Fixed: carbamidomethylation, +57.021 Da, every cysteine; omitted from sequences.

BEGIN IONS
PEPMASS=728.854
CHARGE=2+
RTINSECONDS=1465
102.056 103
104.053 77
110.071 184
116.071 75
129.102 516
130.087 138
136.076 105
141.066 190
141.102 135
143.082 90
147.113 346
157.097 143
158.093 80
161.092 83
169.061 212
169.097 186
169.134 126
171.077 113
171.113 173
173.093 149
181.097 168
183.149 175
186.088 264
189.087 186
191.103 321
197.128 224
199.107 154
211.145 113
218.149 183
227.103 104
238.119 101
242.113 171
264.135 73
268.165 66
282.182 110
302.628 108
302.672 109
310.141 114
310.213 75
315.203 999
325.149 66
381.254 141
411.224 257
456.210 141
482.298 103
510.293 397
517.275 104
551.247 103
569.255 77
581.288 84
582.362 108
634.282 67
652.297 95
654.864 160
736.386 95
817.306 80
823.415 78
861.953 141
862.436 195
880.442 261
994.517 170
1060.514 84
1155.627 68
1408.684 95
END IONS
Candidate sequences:
1. VPIAEPESGPTTSTA | fairly high, 90%
Modifications: none
Elemental formula: C62H101N15O25
Species: Echinococcus multilocularis
Residues the ladder does not order: V1-P2, P6-E7, P10-S13, T14-A15
Ion assignments:
immonium E 102.06
a2 169.13
y2-H2O 173.09
y2 191.10
b2 197.13
internal-SGP 242.11
internal-PIA 282.18
b3 310.21
b4 381.25
internal-PIAE 411.22
a5 482.30
b5 510.29
internal-PESGPT 569.26
b7 736.39
b8 823.42
b9-H2O 862.44
b9 880.44

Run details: The sample is from Echinococcus multilocularis. Conditions of this sample: material: metacestode vesicle tissue; method: nanoLC C18, Q Exactive, data-dependent label-free. Digestion protease: trypsin. Which fragmentation method? HCD.